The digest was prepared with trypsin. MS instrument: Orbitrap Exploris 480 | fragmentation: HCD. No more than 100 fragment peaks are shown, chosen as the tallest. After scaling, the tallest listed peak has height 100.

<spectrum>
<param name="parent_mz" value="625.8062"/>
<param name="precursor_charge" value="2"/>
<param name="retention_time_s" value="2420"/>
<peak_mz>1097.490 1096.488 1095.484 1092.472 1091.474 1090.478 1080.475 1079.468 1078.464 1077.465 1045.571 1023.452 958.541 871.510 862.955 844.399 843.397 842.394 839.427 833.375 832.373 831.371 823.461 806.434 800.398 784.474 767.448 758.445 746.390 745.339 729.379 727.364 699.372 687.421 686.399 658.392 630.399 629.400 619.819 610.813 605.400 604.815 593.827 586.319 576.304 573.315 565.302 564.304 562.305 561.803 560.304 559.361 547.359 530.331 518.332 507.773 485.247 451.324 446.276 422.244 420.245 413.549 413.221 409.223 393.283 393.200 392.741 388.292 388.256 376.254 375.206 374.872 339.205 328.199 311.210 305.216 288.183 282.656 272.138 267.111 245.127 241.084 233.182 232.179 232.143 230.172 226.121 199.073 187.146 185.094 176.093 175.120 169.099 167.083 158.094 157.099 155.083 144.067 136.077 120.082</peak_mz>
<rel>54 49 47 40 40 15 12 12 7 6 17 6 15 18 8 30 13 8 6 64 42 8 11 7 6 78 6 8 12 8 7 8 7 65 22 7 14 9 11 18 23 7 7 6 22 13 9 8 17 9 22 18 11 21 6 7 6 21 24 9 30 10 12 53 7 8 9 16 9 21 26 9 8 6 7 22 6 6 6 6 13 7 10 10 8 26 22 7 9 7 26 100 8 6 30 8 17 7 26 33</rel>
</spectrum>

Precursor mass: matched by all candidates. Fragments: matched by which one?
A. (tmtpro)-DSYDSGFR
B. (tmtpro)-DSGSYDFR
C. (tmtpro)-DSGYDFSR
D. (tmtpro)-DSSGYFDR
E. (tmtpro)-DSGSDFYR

C, (tmtpro)-DSGYDFSR.

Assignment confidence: 98%
Peak annotations:
120.082	imm. F
136.077	imm. Y
158.094	y1-NH3
175.120	y1
245.127	y2-NH3
305.216	whole tag
409.223	y3
420.245	b1
564.304	b3
699.372	a4
727.364	b4
831.371	y7
842.394	b5